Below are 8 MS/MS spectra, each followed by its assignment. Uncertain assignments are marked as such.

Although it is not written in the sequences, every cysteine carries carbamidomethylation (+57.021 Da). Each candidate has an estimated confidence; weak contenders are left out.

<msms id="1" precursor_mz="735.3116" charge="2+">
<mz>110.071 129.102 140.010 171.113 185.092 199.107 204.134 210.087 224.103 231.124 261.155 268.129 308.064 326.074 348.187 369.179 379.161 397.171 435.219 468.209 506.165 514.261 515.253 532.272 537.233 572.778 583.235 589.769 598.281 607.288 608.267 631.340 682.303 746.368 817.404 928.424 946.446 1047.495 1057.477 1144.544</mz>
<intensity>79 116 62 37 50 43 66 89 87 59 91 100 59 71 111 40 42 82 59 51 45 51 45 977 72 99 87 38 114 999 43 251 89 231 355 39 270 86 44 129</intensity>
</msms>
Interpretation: ASS[+79.9663]PTEADVPSSGGK
Est. probability: 90%
Could also be: AS[+79.9663]SPTEADVPSSGGK (prob. 10%)
The peaks do not settle the modification site.
Modifications: phosphorylation on S3
Error: +0.2 ppm
Explained peaks, assuming the first:
ion	m/z
y(2)	204.13
y(3)	261.16
y(4)	348.19
y(5)	435.22
y(6)	532.27
y(7)	631.34
y(8)	746.37
y(9)	817.40
y(10)	946.45
y(11)	1047.50
y(12)	1144.54
y(12)^2+	572.78
b(3)	326.07
y(1)-H2O	129.10
y(6)-H2O	514.26
y(13)-H3PO4^2+	607.29
b(3)-H2O	308.06
b(5)-H2O	506.17
internal PT-CO	171.11
internal PS	185.09
internal PT	199.11

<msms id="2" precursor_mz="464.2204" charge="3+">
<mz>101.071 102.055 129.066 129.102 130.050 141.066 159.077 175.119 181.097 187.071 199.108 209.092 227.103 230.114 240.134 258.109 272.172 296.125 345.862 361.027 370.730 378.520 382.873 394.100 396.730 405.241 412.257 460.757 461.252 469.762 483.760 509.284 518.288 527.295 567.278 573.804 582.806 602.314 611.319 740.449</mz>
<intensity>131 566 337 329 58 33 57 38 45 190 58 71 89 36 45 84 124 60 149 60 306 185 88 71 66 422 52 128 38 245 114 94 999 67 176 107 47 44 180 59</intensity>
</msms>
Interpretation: AGEPES[+79.9663]PSKRPR
Est. probability: 99%
Modifications: phosphorylation on S6
Error: -0.6 ppm
From protein: mRNA cap guanine-N(7) methyltransferase (rnmt, Q28FT4)
Explained peaks:
ion	m/z
y(1)	175.12
y(2)	272.17
y(6)	740.45
y(6)^2+	370.73
y(9)^2+	567.28
y(9)^3+	378.52
b(2)	129.07
b(3)	258.11
y(7)-H3PO4^2+	405.24
y(8)-H3PO4^2+	469.76
y(9)-H3PO4^2+	518.29
y(10)-H3PO4^2+	582.81
y(11)-H3PO4^2+	611.32
a(2)	101.07
a(3)	230.11
internal GE-CO	159.08
internal GE	187.07
internal EP-CO	199.11
internal EP-H2O	209.09
internal EP	227.10
internal PES[+79.9663]	394.10
E immonium	102.06

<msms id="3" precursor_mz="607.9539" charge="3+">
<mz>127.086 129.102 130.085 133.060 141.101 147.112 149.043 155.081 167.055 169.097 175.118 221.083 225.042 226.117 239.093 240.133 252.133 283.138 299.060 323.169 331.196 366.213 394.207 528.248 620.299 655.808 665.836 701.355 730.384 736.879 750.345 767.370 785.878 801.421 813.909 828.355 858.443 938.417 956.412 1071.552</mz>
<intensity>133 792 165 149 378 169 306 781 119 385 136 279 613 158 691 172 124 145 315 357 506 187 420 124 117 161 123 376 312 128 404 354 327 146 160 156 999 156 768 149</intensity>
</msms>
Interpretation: PGPAASATNVGASSRS[+79.9663]PSK
Est. probability: 85%
Could also be: PGPAASATNVGASS[+79.9663]RSPSK (prob. 10%)
The peaks do not settle the modification site.
Modifications: phosphorylation on S16
Error: -1.1 ppm
Explained peaks, assuming the first:
ion	m/z
y(1)	147.11
y(3)	331.20
y(7)	828.36
y(9)	956.41
y(10)^2+	528.25
y(15)^2+	750.35
b(2)	155.08
b(3)	252.13
b(4)	323.17
b(5)	394.21
b(9)	767.37
y(1)-H2O	129.10
y(1)-NH3	130.09
y(7)-H3PO4	730.38
y(8)-H3PO4	801.42
y(9)-H3PO4	858.44
y(11)-H3PO4	1071.55
y(14)-H3PO4^2+	665.84
y(15)-H3PO4^2+	701.36
y(16)-H3PO4^2+	736.88
y(18)-H3PO4^2+	813.91
a(2)	127.09
a(5)	366.21
internal PA-CO	141.10
internal PA	169.10
internal GPA	226.12
internal PAA	240.13

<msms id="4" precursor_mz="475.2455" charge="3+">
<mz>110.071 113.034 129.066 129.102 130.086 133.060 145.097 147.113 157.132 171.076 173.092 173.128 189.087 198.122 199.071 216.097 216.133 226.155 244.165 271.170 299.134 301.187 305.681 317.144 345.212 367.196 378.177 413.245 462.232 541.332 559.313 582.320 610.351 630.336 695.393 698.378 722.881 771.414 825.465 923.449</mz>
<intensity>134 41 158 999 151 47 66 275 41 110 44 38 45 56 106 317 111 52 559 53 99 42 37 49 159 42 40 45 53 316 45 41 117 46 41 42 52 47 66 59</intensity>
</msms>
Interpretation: TNTAISKS[+79.9663]PVTPK
Est. probability: 85%
Could also be: TNTAIS[+79.9663]KSPVTPK (prob. 15%)
The peaks do not settle the modification site.
Modifications: phosphorylation on S8
Error: +1.9 ppm
Explained peaks, assuming the first:
ion	m/z
y(1)	147.11
y(2)	244.17
y(3)	345.21
y(5)	541.33
y(5)^2+	271.17
y(8)	923.45
y(8)^2+	462.23
b(2)	216.10
b(3)	317.14
y(1)-H2O	129.10
y(1)-NH3	130.09
y(2)-H2O	226.16
y(6)-H3PO4	610.35
y(6)-H3PO4^2+	305.68
y(8)-H3PO4^2+	413.25
b(2)-NH3	199.07
b(3)-H2O	299.13
b(7)-H2O	698.38
internal TA-CO	145.10
internal TA	173.09
internal SK-H2O	198.12
internal SK	216.13

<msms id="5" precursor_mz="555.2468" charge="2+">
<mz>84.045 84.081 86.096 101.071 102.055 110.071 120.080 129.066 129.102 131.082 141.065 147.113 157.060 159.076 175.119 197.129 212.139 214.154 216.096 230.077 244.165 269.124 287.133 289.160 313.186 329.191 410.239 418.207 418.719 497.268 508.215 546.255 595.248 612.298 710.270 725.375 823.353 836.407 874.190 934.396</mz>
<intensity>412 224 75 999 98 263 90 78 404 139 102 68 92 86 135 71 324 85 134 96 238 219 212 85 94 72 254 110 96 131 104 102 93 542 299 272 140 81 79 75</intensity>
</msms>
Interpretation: ASQIDSPS[+79.9663]PK
Est. probability: 98%
Modifications: phosphorylation on S8
Error: -1.0 ppm
Explained peaks:
ion	m/z
y(1)	147.11
y(2)	244.17
y(4)	508.22
y(5)	595.25
y(6)	710.27
y(7)	823.35
b(2)	159.08
b(3)	287.13
y(1)-H2O	129.10
y(3)-H3PO4	313.19
y(4)-H3PO4	410.24
y(5)-H3PO4	497.27
y(6)-H3PO4	612.30
y(7)-H3PO4	725.38
y(8)-NH3	934.40
b(2)-H2O	141.07
b(3)-H2O	269.12
a(2)	131.08
internal SQ	216.10
Q-NH3 immonium	84.05
K-NH3 immonium	84.08
L/I immonium	86.10
Q immonium	101.07

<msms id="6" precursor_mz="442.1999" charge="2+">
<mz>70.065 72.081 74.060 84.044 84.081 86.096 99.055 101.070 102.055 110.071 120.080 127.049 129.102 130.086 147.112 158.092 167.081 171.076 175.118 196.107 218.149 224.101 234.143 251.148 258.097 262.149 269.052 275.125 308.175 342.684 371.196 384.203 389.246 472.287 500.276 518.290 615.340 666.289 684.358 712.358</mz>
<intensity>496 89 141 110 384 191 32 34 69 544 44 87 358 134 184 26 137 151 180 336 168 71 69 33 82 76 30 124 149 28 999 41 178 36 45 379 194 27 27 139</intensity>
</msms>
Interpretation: TS[+79.9663]PETLR
Est. probability: 98%
Modifications: phosphorylation on S2
Error: +0.5 ppm
Explained peaks:
ion	m/z
y(1)	175.12
y(3)	389.25
y(4)	518.29
y(5)	615.34
y(5)^2+	308.18
b(2)	269.05
y(1)-NH3	158.09
y(4)-H2O	500.28
y(6)-H3PO4	684.36
y(6)-H3PO4^2+	342.68
b(2)-H3PO4	171.08
a(1)	74.06
P immonium	70.07
E-H2O immonium	84.04
L/I immonium	86.10
E immonium	102.06

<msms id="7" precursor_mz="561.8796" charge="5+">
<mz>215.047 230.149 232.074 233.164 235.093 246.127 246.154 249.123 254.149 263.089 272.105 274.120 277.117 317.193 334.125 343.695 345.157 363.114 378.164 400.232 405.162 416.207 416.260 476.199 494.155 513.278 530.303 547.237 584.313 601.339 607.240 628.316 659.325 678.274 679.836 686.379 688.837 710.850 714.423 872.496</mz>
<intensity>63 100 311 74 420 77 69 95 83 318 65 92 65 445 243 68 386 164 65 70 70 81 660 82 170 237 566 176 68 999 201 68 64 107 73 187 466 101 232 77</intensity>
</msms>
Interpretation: unidentified

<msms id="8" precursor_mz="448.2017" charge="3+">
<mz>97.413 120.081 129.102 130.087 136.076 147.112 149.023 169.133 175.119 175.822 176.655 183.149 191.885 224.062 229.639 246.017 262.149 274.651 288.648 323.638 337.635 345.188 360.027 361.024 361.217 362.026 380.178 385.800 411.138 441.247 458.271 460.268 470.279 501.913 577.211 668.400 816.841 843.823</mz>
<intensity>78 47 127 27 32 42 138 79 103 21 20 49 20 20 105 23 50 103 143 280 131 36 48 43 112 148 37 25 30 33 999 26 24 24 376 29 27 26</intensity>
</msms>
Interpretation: SRS[+79.9663]PS[+79.9663]PLPVSR
Est. probability: 60%
Could also be: S[+79.9663]RSPS[+79.9663]PLPVSR (prob. 35%)
The peaks do not settle the modification site.
Explained peaks, assuming the first:
ion	m/z
y(1)	175.12
y(2)	262.15
y(3)	361.22
y(4)	458.27
y(4)^2+	229.64
y(6)	668.40
b(3)	411.14
y(4)-NH3	441.25
b(5)-H3PO4	577.21
b(6)-H3PO4^2+	337.64

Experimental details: Sample: Xenopus tropicalis. Acquired on LTQ Orbitrap Elite.